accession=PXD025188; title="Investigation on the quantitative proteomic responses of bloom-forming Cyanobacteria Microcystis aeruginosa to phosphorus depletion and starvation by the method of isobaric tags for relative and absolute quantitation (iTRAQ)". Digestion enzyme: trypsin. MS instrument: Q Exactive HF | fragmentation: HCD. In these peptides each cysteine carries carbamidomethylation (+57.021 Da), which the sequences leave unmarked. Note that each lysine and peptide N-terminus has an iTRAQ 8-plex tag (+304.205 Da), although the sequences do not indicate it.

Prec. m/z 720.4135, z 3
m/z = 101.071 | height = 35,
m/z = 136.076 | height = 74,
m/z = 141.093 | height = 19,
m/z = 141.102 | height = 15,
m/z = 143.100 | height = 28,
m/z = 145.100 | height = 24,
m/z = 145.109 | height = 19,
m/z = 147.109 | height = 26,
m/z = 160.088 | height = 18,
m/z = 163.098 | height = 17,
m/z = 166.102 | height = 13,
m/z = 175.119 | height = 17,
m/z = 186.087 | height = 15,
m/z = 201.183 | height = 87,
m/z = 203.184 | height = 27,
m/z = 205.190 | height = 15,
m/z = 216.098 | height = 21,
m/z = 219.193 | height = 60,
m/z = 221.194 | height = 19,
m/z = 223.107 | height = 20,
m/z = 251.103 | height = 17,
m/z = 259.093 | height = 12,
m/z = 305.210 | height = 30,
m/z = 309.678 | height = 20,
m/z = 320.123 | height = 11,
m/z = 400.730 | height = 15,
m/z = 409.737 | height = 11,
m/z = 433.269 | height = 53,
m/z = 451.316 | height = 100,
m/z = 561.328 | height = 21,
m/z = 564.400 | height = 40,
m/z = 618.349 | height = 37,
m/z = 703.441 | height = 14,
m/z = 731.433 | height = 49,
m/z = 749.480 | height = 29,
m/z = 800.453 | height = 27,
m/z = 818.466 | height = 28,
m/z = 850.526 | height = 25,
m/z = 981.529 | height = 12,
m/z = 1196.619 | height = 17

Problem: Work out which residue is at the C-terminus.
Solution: Lysine (K).

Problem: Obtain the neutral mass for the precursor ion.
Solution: Take the m/z, subtract 1.00728, multiply what remains by 3, and you get 2158.219 Da.

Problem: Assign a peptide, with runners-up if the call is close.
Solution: QQGISYSQLTGQLK
Estimated confidence: 99%

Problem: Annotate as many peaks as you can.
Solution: {"immonium Q": 101.071, "immonium Y": 136.076, "int. QG": 186.087, "int. SQ": 216.098, "int. SY-28": 223.107, "int. SY": 251.103, "tag ion": 305.210, "b1": 433.269, "y1": 451.316, "b2": 561.328, "y2": 564.400, "b3": 618.349, "a4": 703.441, "b4": 731.433, "y4": 749.480, "b5-18": 800.453, "b5": 818.466, "y5": 850.526, "b6": 981.529, "b8": 1196.619}

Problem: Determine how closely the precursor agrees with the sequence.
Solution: Error in ppm: -1.0 (calculated m/z 720.4142).

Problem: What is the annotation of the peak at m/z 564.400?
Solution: The m/z 564.400 peak is y2, meaning the last 2 residues (LK), charge 1+.